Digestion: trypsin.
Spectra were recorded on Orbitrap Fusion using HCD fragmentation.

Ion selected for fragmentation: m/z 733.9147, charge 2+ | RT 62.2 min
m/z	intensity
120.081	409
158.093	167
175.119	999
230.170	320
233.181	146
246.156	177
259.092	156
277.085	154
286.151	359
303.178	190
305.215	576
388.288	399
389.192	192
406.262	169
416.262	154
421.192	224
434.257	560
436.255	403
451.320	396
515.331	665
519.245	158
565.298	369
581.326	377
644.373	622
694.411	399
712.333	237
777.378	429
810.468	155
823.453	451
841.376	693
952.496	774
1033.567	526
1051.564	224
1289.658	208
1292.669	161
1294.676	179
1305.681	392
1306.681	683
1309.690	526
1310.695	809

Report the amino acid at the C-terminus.
Residue: arginine (R).

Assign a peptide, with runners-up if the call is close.
(+304.21)-EFLEEVIQR
Match confidence: 99%
Alternative assignments: -

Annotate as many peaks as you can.
- y1, 175.119
- y2, 303.178
- y3, 416.262
- y4, 515.331
- y5, 644.373
- y8, 1033.567
- b1, 434.257
- b2, 581.326
- b3, 694.411
- b4, 823.453
- b5, 952.496
- b6, 1051.564
- y1-NH3, 158.093
- y2-NH3, 286.151
- a1, 406.262
- int. EE, 259.092
- int. FLEE, 519.245
- imm F, 120.081
- whole tag, 305.215

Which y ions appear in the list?
y1, y2, y3, y4, y5 and y8.

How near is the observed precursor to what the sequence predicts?
m/z (calc) = 733.9123; error = +3.2 ppm.

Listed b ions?
b1, b2, b3, b4, b5 and b6.